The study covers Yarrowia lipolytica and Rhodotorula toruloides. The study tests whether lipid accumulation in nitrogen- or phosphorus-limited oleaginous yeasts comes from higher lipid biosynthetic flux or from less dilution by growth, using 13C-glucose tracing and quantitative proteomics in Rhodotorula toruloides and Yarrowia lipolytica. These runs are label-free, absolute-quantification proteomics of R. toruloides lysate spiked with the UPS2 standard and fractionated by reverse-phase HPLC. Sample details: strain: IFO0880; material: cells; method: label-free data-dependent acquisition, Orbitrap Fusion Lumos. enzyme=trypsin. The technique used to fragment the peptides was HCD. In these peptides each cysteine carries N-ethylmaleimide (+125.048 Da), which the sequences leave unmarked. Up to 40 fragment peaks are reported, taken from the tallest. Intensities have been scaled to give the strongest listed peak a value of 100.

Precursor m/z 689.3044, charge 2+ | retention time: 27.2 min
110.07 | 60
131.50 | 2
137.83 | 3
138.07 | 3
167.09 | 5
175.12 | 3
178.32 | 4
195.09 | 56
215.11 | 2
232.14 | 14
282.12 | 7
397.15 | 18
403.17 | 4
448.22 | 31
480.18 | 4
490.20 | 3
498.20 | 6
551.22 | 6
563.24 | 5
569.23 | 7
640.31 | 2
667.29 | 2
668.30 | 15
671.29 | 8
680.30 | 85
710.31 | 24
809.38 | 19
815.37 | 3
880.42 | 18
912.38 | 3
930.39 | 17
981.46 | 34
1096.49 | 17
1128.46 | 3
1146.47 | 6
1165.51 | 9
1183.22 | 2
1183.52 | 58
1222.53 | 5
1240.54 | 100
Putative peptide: HGSDTAVFDSEGR, probability 99%
Modifications: none; Molecular formula: C56H84N18O23; Mass error: -1.0 ppm; Explained intensity: 96%; Precursor neutral mass: 1376.594 Da
Ions assigned: 175.12: y1, 232.14: y2, 448.22: y4, 563.24: y5, 710.31: y6, 809.38: y7, 880.42: y8, 981.46: y9, 1096.49: y10, 1183.52: y11, 1240.54: y12, 195.09: b2, 282.12: b3, 397.15: b4, 498.20: b5, 569.23: b6, 668.30: b7, 815.37: b8, 930.39: b9, 1146.47: b11, 215.11: y2-NH3, 1165.51: y11-H2O, 1222.53: y12-H2O, 480.18: b5-H2O, 551.22: b6-H2O, 912.38: b9-H2O, 1128.46: b11-H2O, 167.09: a2, 640.31: a7, 680.30: p-H2O 2+, 110.07: imm H